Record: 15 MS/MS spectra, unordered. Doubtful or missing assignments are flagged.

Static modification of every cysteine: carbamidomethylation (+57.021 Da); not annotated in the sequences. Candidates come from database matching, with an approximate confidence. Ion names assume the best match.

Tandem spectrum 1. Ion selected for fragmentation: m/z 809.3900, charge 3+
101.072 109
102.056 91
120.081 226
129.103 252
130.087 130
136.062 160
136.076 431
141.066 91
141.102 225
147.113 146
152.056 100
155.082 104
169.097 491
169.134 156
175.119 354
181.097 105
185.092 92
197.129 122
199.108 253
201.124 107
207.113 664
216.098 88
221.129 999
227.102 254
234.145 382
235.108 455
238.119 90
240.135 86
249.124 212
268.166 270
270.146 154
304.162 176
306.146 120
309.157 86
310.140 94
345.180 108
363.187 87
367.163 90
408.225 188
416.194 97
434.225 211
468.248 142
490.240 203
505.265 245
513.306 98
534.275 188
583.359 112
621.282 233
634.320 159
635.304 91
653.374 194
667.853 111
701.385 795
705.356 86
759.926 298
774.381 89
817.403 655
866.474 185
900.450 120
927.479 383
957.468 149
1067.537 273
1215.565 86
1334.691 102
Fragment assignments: 102.06 -> E immonium; 120.08 -> F immonium; 129.10 -> y1-H2O; 130.09 -> y1-NH3; 147.11 -> y1; 216.10 -> int GAS; 221.13 -> a2; 234.15 -> y2; 249.12 -> b2; 268.17 -> int PAV; 270.15 -> int TPA; 306.15 -> b3; 345.18 -> y3-H2O; 363.19 -> y3; 416.19 -> b5-H2O; 434.23 -> y4; 468.25 -> int PVAAE; 505.27 -> y5; 534.28 -> y11-H3PO4++; 667.85 -> y14-H3PO4++; 701.39 -> y7; 774.38 -> b9-H2O; 927.48 -> y9; 1067.54 -> y11-H3PO4; 1334.69 -> y14-H3PO4
Hits:
1) TFGGASSLATTPAVGT(+79.97)PEPVAAESK	highly likely, 90%
Molecular formula: C102H165N26O40P
Monoisotopic mass: 2425.1414 Da
From protein: RanBD1 domain-containing protein (NCU06644, Q1K6W4)
Observed mass: 2425.148 Da
Residues whose order the peaks leave open: T1-F2, G4-T16, P17-E18, P19-V20

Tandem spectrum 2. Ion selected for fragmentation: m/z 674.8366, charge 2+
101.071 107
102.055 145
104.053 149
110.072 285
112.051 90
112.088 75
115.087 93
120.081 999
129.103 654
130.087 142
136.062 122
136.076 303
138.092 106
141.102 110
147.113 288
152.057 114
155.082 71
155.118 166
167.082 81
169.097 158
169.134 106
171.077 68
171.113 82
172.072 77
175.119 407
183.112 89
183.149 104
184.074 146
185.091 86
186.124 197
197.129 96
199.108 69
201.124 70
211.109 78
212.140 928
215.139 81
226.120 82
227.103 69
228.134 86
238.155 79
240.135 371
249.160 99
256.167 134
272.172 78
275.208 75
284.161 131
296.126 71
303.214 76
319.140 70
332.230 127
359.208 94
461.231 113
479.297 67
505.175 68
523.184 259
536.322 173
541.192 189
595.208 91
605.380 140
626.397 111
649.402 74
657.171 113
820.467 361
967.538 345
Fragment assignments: 120.08 -> F immonium; 129.10 -> y1-H2O; 130.09 -> y1-NH3; 147.11 -> y1; 171.08 -> b2-H3PO4; 275.21 -> y2; 284.16 -> b3-H3PO4; 319.14 -> int FGN; 332.23 -> y3; 479.30 -> y4; 536.32 -> y5; 649.40 -> y6; 820.47 -> y8; 967.54 -> y9
Hits:
1) TS(+79.97)IFGNLGFGKK	more likely than not, 80%
2) T(+79.97)SIFGNLGFGKK	less likely, 15%
From protein: PH domain-containing protein (NCU00935, Q7SFB2)
Observed mass: 1347.659 Da

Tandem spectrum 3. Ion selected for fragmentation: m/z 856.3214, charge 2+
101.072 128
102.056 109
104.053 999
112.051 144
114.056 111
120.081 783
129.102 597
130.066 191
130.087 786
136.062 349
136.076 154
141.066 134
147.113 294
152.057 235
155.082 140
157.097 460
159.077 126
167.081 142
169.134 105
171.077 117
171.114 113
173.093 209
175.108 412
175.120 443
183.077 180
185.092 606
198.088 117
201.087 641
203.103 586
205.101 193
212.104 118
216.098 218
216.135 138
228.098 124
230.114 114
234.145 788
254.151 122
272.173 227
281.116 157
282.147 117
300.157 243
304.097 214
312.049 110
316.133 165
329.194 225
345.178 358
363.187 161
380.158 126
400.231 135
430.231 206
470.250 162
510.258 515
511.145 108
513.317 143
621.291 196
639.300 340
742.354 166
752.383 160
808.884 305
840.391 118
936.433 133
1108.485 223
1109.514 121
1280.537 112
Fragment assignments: 102.06 -> E immonium; 104.05 -> M immonium; 120.08 -> F immonium; 129.10 -> y1-H2O; 130.09 -> y1-NH3; 147.11 -> y1; 175.11 -> a2; 185.09 -> b2-H2O; 203.10 -> b2; 216.14 -> y2-H2O; 234.15 -> y2; 304.10 -> int MGD; 316.13 -> b3-H2O; 345.18 -> y3-H2O; 363.19 -> y3; 510.26 -> y4; 511.15 -> int DS(+79.97)DI; 621.29 -> y5-H2O; 639.30 -> y5; 752.38 -> y6; 936.43 -> y8-H3PO4; 1108.49 -> y10-H3PO4; 1280.54 -> y12-H3PO4
Hits:
1) TTMGDGDS(+79.97)DIEFESK	almost certain, 99%
Molecular formula: C66H103N16O33PS
Monoisotopic mass: 1710.6332 Da
From protein: Chromodomain-helicase-DNA-binding protein 4 (crf7-1, Q7S7G9)
Observed mass: 1710.628 Da
Residues whose order the peaks leave open: M3-D9

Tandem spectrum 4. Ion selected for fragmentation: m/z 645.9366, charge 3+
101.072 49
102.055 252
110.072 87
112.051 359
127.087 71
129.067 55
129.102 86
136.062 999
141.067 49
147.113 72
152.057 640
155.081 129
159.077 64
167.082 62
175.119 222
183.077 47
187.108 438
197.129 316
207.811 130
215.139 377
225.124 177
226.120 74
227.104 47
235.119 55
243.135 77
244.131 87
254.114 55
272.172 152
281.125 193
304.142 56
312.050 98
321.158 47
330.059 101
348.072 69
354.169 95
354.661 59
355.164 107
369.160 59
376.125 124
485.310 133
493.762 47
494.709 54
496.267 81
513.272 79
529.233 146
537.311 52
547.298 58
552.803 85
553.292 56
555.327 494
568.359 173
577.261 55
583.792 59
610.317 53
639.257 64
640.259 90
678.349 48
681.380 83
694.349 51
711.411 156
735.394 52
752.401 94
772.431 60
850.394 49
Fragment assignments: 101.07 -> Q immonium; 102.06 -> a1; 110.07 -> H immonium; 175.12 -> y1; 215.14 -> a2; 225.12 -> b2-H2O; 243.14 -> b2; 354.17 -> b3-H2O; 493.76 -> y10-H3PO4++; 537.31 -> y5-H2O; 555.33 -> y5; 577.26 -> y11-H3PO4++; 640.26 -> precursor-NH3+++; 681.38 -> y7-H3PO4; 752.40 -> y8-H3PO4; 850.39 -> y8
Hits:
1) ELEANQS(+79.97)PHAGS(+79.97)PPSVR	highly likely, 90%
Molecular formula: C74H120N24O33P2
Monoisotopic mass: 1934.7925 Da
From protein: DUF8035 domain-containing protein (NCU09502, Q7S1G9)
Observed mass: 1934.788 Da
Residues whose order the peaks leave open: E1-L2, E3-H9, A10-S12, P13-V16

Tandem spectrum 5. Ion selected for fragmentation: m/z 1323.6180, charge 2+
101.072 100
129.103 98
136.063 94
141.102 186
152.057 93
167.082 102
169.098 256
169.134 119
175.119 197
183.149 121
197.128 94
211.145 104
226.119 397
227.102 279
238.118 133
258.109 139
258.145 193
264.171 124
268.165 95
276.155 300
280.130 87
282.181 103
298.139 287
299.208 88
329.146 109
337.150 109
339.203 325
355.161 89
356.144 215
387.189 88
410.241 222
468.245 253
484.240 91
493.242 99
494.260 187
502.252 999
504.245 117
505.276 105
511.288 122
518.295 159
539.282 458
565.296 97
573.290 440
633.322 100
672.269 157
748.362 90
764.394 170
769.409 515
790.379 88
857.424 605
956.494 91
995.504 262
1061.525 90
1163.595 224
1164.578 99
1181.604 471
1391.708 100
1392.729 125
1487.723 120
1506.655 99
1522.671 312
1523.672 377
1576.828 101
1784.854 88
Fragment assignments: 101.07 -> Q immonium; 129.10 -> y1-H2O; 141.10 -> a2; 169.10 -> b2; 258.15 -> y2-H2O; 264.17 -> b3-H2O; 268.17 -> int PVA; 276.16 -> y2; 280.13 -> int PEA-H2O; 282.18 -> b3; 298.14 -> int PEA; 337.15 -> int QEP-H2O; 339.20 -> int PLQ; 355.16 -> int QEP; 356.14 -> int PEE; 387.19 -> y3-H2O; 410.24 -> b4; 468.25 -> int PLQE; 484.24 -> y4-H2O; 494.26 -> int PEPVA; 502.25 -> y4; 511.29 -> a5; 539.28 -> b5; 565.30 -> int PLQEP; 573.29 -> y5; 764.39 -> b7; 769.41 -> y7; 995.50 -> y9; 1061.53 -> b10; 1163.60 -> y11
Hits:
1) APLQEPQPEAPSAS(+79.97)PAPEPVAPEEK	highly likely, 85%
2) APLQEPQPEAPS(+79.97)ASPAPEPVAPEEK	less likely, 15%
Molecular formula: C113H177N28O43P
Monoisotopic mass: 2645.2262 Da
From protein: SAP domain-containing protein (NCU07731, Q7S8Q9)
Observed mass: 2645.221 Da
Residues whose order the peaks leave open: A1-P2, P6-Q7, P8-A10, P11-S14, P15-A16, P17-E18, P19-V20, P22-E23, E24-K25

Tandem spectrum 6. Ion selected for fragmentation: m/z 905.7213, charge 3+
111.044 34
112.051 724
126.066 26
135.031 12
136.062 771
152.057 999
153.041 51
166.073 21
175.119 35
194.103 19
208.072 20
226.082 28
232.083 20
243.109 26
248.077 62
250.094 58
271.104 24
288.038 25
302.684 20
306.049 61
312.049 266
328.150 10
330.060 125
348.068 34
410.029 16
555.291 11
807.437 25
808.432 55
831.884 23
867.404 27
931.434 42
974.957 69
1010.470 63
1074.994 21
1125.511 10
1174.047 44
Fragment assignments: 175.12 -> y1; 271.10 -> b3-H3PO4; 555.29 -> y5; 831.88 -> y17++; 867.40 -> y18++; 931.43 -> y20++; 974.96 -> y21++; 1010.47 -> y22++; 1074.99 -> y23++; 1125.51 -> y24++; 1174.05 -> y25++
Hits:
1) NSS(+79.97)PTEASGAAGSTETTSGGSSRPGPER	more likely than not, 65%
2) NS(+79.97)SPTEASGAAGSTETTSGGSSRPGPER	less likely, 20%
From protein: Metal homeostatis protein bsd2 (NCU05077, Q7RWK7)
Observed mass: 2714.142 Da

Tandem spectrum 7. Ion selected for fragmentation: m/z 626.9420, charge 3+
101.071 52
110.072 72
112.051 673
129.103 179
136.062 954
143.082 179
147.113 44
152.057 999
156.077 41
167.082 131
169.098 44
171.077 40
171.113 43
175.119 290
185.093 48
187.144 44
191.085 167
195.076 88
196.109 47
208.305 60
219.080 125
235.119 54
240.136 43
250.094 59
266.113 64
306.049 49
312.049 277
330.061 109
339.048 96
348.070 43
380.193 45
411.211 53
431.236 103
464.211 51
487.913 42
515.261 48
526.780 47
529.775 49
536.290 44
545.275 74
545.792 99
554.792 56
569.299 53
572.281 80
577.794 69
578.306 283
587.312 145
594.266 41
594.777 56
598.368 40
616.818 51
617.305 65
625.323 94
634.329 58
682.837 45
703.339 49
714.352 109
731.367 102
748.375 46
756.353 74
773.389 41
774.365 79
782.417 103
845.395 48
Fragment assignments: 101.07 -> Q immonium; 175.12 -> y1; 191.09 -> a2; 219.08 -> b2; 431.24 -> y3; 617.31 -> y5; 625.32 -> y11-H3PO4++; 682.84 -> y12-H3PO4++; 714.35 -> y6; 731.37 -> y13-H3PO4++
Hits:
1) SMTPDQRPAT(+79.97)PADQQR	highly likely, 90%
Molecular formula: C72H120N25O30PS
Monoisotopic mass: 1877.8091 Da
From protein: CCCH zinc finger and SMR domain-containing protein (NCU07418, Q7S1F5)
Observed mass: 1877.804 Da
Residues whose order the peaks leave open: S1-M2, T3-T10, A12-D13

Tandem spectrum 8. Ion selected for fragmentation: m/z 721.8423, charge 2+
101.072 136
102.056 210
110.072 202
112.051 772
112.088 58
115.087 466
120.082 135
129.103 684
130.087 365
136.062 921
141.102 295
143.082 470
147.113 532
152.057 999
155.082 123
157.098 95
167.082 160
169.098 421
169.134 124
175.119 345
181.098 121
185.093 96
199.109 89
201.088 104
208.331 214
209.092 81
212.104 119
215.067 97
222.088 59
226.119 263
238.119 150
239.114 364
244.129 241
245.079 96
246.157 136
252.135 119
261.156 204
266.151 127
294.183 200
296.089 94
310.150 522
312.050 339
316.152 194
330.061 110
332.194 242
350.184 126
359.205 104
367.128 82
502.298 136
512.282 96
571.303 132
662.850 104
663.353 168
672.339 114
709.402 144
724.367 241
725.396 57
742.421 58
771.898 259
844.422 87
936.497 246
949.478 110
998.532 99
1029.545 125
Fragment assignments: 110.07 -> H immonium; 112.09 -> R-NH3 immonium; 175.12 -> y1; 239.11 -> b2; 310.15 -> b3; 359.21 -> y3; 672.34 -> b7-H3PO4; 936.50 -> y9-H3PO4
Hits:
1) THAVPS(+79.97)PLNSPSR	about even, 60%
2) THAVPSPLNS(+79.97)PSR	less likely, 30%
From protein: J domain-containing protein (NCU04145, Q1K7L2)
Observed mass: 1441.670 Da

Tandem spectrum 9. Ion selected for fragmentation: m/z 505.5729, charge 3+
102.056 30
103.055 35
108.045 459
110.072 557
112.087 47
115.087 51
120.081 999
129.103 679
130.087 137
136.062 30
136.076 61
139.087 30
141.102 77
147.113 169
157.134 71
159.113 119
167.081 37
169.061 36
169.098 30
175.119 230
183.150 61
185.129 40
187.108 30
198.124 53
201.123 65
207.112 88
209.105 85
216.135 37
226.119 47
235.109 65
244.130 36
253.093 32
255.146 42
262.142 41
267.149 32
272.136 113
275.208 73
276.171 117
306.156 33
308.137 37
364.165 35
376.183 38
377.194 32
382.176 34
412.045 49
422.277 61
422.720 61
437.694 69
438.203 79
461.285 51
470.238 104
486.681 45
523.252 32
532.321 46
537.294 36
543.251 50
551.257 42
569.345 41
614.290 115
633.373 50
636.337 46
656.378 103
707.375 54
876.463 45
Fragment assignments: 120.08 -> F immonium; 129.10 -> y1-H2O; 130.09 -> y1-NH3; 147.11 -> y1; 275.21 -> y2; 364.17 -> int FSF-H2O; 382.18 -> int FSF; 422.28 -> y3; 543.25 -> b7-H3PO4; 569.35 -> y4; 614.29 -> b8-H3PO4; 656.38 -> y5
Hits:
1) SGSKS(+79.97)GGAFSFFKK	about even, 50%
2) SGS(+79.97)KSGGAFSFFKK	less likely, 25%
3) S(+79.97)GSKSGGAFSFFKK	less likely, 20%
From protein: DUF726 domain-containing protein (NCU02747, Q7SGA3)
Observed mass: 1513.697 Da

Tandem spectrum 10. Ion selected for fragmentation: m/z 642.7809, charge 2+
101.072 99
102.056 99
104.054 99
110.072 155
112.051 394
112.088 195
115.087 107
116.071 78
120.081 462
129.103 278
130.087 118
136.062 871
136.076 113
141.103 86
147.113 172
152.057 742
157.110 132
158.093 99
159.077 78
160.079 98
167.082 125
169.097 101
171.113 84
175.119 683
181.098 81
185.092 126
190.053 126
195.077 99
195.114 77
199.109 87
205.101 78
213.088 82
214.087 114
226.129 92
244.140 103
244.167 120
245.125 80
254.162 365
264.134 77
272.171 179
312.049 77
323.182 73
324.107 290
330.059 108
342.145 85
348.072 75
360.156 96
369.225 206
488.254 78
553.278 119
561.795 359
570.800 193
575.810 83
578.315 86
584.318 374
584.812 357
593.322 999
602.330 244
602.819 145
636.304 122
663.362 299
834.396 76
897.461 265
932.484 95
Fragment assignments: 104.05 -> M immonium; 112.09 -> R-NH3 immonium; 136.08 -> Y immonium; 157.11 -> y1-H2O; 158.09 -> y1-NH3; 175.12 -> y1; 226.13 -> b2-H3PO4; 323.18 -> b3-H3PO4; 324.11 -> b2; 897.46 -> y8-CH4SO
Hits:
1) RS(+79.97)PPM(+15.99)YNPAR	highly likely, 85%
Molecular formula: C51H82N17O18PS
Monoisotopic mass: 1283.5482 Da
From protein: DUF8035 domain-containing protein (NCU08334, Q7SGS8)
Observed mass: 1283.547 Da
Residues whose order the peaks leave open: R1-S2, P3-A9

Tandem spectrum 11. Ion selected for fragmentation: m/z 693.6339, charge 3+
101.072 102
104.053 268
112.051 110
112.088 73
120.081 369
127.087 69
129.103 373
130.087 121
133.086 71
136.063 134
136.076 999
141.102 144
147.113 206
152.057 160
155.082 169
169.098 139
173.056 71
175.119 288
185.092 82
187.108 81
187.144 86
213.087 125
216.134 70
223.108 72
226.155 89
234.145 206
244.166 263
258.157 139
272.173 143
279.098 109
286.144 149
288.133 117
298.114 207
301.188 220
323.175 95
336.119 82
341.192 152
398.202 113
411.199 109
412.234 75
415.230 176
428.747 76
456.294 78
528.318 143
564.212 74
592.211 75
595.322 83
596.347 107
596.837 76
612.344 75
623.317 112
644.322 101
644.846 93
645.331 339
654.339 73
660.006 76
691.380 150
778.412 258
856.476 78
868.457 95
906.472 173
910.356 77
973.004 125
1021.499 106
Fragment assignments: 104.05 -> M immonium; 129.10 -> y1-H2O; 130.09 -> y1-NH3; 136.08 -> Y immonium; 147.11 -> y1; 226.16 -> y2-H2O; 244.17 -> y2; 298.11 -> b3-H3PO4; 301.19 -> y3; 336.12 -> int YDG; 398.20 -> y4-NH3; 411.20 -> b4-H3PO4; 415.23 -> y4; 528.32 -> y5; 564.21 -> int PGMYD; 592.21 -> b5-H2O; 691.38 -> y6; 778.41 -> y7; 906.47 -> y9; 1021.50 -> y10
Hits:
1) NNS(+79.97)ITPGMYDGASYLNGPK	more likely than not, 70%
2) NNSIT(+79.97)PGMYDGASYLNGPK	less likely, 25%
From protein: Uncharacterized protein (NCU07238, Q7RWA8)
Observed mass: 2077.880 Da

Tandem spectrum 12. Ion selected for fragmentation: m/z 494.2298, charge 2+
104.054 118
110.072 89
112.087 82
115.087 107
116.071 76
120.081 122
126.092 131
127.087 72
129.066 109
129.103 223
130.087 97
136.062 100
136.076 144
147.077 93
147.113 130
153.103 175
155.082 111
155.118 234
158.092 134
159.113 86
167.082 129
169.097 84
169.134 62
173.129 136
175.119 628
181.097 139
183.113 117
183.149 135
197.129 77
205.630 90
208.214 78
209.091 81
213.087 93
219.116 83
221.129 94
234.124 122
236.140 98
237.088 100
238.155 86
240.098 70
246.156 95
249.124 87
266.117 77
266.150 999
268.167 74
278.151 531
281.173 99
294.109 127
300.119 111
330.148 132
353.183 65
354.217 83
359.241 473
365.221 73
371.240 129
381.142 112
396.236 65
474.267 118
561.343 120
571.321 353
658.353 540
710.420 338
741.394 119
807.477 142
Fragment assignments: 120.08 -> F immonium; 129.10 -> y1-H2O; 130.09 -> y1-NH3; 147.11 -> y1; 281.17 -> y5++; 365.22 -> y3; 561.34 -> y5
Hits:
1) S(+79.97)STAPVAFK	about even, 45%
2) SST(+79.97)APVAFK	less likely, 25%
3) SS(+79.97)TAPVAFK	less likely, 20%
From protein: Phosphatidylinositol:UDP-GlcNAc transferase PIG-C (NCU02137, Q7SE39)
Observed mass: 986.445 Da

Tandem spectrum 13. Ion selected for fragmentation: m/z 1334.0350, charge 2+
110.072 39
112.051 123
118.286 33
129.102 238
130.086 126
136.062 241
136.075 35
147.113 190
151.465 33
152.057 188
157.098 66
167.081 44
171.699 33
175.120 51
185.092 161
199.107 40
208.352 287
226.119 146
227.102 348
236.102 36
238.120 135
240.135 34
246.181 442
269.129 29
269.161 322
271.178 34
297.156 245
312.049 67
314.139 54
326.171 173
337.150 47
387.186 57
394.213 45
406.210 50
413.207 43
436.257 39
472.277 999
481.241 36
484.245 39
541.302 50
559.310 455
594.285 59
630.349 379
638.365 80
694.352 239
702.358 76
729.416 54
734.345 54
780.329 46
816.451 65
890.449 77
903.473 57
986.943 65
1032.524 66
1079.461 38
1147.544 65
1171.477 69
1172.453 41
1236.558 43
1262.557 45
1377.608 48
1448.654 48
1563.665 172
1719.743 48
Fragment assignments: 129.10 -> a2; 130.09 -> y1-NH3; 147.11 -> y1; 157.10 -> b2; 167.08 -> int PS-H2O; 185.09 -> int PS; 199.11 -> int PE-CO; 226.12 -> b3-H3PO4; 227.10 -> int PE; 246.18 -> y2; 297.16 -> b4-H3PO4; 326.17 -> int PEV; 394.21 -> b5-H3PO4; 413.21 -> int SPEV; 472.28 -> y4; 481.24 -> b6-H3PO4; 541.30 -> y5-H2O; 559.31 -> y5; 630.35 -> y6; 729.42 -> y7; 816.45 -> y8; 903.47 -> y9; 1032.52 -> y10; 1147.54 -> y11; 1262.56 -> y12; 1377.61 -> y13; 1448.65 -> y14; 1563.67 -> y15; 1719.74 -> y17
Hits:
1) GVS(+79.97)APSS(+79.97)TTGVDADDDESSVASPEVK	less likely, 35%
2) GVS(+79.97)APSST(+79.97)TGVDADDDESSVASPEVK	less likely, 25%
3) GVS(+79.97)APSSTT(+79.97)GVDADDDESSVASPEVK	less likely, 20%
From protein: Uncharacterized protein (NCU03083, Q7SDS7)
Observed mass: 2666.055 Da

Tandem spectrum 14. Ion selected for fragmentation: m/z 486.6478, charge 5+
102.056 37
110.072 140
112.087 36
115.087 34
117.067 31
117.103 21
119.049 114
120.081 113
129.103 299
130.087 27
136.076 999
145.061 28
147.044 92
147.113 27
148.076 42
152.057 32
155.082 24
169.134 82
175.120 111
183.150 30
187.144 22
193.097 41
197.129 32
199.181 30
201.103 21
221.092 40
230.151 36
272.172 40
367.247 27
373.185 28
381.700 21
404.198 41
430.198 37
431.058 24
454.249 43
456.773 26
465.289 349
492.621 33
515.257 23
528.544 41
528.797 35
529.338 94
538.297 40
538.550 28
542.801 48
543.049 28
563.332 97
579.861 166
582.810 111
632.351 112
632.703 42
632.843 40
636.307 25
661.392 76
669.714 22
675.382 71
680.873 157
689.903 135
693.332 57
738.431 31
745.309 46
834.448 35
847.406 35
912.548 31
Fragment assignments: 102.06 -> E immonium; 112.09 -> R-NH3 immonium; 117.07 -> int GS-CO; 136.08 -> Y immonium; 145.06 -> int GS; 155.08 -> int PG; 175.12 -> y1; 193.10 -> a2; 221.09 -> b2; 230.15 -> int TK; 272.17 -> y2; 367.25 -> int PIR; 373.19 -> int SER; 456.77 -> y8-NH3++; 465.29 -> y8++; 492.62 -> y13+++; 529.34 -> y9++; 563.33 -> y5; 579.86 -> y10++; 661.39 -> y11++; 689.90 -> y12++; 738.43 -> y13++; 912.55 -> y8-NH3
Hits:
1) YGSERPPS(+79.97)PGYTKPIRPPPPR	more likely than not, 80%
2) YGS(+79.97)ERPPSPGYTKPIRPPPPR	less likely, 20%
From protein: Uncharacterized protein (NCU06515, Q7S878)
Observed mass: 2428.203 Da

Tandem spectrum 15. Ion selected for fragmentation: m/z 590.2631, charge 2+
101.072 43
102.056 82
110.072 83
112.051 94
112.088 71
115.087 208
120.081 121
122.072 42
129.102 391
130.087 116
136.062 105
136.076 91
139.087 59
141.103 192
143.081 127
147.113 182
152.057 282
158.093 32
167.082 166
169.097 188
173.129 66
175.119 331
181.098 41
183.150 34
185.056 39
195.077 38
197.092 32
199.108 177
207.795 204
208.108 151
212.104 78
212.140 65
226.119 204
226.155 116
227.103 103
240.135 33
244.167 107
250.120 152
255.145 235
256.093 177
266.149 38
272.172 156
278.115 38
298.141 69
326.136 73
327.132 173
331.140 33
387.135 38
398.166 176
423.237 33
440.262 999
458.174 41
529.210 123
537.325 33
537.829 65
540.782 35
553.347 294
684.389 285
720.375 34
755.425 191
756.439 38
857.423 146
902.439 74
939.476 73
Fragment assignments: 112.09 -> R-NH3 immonium; 115.09 -> a2; 141.10 -> int PA-CO; 143.08 -> b2; 158.09 -> y1-NH3; 169.10 -> int PA; 175.12 -> y1; 212.10 -> b3-H3PO4; 255.15 -> y2-NH3; 266.15 -> int PAP; 272.17 -> y2; 327.13 -> b4-H3PO4; 398.17 -> b5-H3PO4; 423.24 -> y4-NH3; 440.26 -> y4; 529.21 -> b6-H3PO4; 553.35 -> y5; 684.39 -> y6; 755.43 -> y7; 939.48 -> y9-H3PO4
Hits:
1) AAS(+79.97)DAMLPAPR	almost certain, 99%
Molecular formula: C46H79N14O18PS
Monoisotopic mass: 1178.5155 Da
From protein: Uncharacterized protein (NCU02120, Q7SCY4)
Observed mass: 1178.512 Da
Residues whose order the peaks leave open: S3-D4, P8-A9

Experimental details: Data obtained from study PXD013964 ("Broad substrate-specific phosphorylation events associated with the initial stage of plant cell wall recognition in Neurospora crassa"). This sample is of Neurospora crassa origin. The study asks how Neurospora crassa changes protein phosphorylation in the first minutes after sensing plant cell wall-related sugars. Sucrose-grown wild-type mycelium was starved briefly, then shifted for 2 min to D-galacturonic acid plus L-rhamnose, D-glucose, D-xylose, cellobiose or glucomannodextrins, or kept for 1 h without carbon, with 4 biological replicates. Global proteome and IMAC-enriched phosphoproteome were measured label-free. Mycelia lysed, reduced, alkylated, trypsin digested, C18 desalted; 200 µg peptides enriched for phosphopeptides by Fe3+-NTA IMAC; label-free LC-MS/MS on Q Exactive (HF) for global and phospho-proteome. Proteins were digested with trypsin.